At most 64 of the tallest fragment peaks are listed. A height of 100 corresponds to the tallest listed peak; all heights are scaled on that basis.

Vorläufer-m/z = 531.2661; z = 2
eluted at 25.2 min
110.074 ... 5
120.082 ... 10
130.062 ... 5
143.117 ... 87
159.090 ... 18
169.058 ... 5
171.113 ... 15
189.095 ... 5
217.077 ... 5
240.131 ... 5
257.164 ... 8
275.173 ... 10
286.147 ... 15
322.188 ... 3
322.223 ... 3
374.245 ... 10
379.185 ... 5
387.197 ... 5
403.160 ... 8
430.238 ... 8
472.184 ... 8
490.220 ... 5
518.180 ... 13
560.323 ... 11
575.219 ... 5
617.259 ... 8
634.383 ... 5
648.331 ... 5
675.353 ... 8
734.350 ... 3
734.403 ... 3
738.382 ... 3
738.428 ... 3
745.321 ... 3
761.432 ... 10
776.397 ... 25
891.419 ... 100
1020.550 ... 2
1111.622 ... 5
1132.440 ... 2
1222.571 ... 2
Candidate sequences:
1) GIDTDWVQK, probability 99%
Modified residues: none; Elemental formula: C47H72N12O16; Error: -1.2 ppm; Explained intensity: 68%; Source protein: Thylakoid lumenal 16.5 kDa protein, chloroplastic (LOC101504734, A0A1S2YQU7); Location: 148-156; Organism: Cicer arietinum; Measured neutral mass: 1060.518 Da
Labelled peaks:
| m/z | ion |
|---|---|
| 275.173 | y(2) +QK |
| 374.245 | y(3) +V |
| 560.323 | y(4) +W |
| 675.353 | y(5) +D |
| 776.397 | y(6) +T |
| 891.419 | y(7) +D |
| 171.113 | b(2) +GI |
| 286.147 | b(3) +D |
| 257.164 | y(2)-18 |
| 143.117 | a(2) |
| 403.160 | TDW internal |
| 159.090 | immonium W |

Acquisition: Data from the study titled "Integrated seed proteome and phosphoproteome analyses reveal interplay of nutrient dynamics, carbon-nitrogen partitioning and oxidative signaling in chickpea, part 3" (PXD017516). Origin (species): Cicer arietinum. The protease here was trypsin. MS/MS acquired on TripleTOF 6600.